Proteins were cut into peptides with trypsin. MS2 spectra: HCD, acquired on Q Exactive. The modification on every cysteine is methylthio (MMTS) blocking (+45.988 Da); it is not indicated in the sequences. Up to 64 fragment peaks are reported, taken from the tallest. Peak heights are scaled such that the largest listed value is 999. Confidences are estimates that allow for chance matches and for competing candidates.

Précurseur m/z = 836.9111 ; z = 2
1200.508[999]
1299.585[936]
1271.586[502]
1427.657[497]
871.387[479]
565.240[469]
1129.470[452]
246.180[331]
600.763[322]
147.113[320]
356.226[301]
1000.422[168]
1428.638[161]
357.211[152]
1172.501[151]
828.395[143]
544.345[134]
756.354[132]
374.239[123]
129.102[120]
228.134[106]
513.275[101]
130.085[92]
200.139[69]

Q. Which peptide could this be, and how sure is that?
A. RDIQENDEEAVQVK
Posterior probability: 99%

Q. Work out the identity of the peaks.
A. y1-H2O = 129.10 | y1-NH3 = 130.09 | y1 = 147.11 | internal VQ-CO = 200.14 | internal VQ = 228.13 | y2 = 246.18 | y3-H2O = 356.23 | y3-NH3 = 357.21 | y3 = 374.24 | b4 = 513.28 | y5 = 544.35 | b9²⁺ = 565.24 | b10²⁺ = 600.76 | b6 = 756.35 | prec-NH3²⁺ = 828.40 | b7 = 871.39 | b8 = 1000.42 | b9 = 1129.47 | b10 = 1200.51 | y11-NH3 = 1271.59 | b11 = 1299.59

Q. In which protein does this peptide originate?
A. 26S proteasome non-ATPase regulatory subunit 11 (PSMD11, O00231), residues 33 to 46.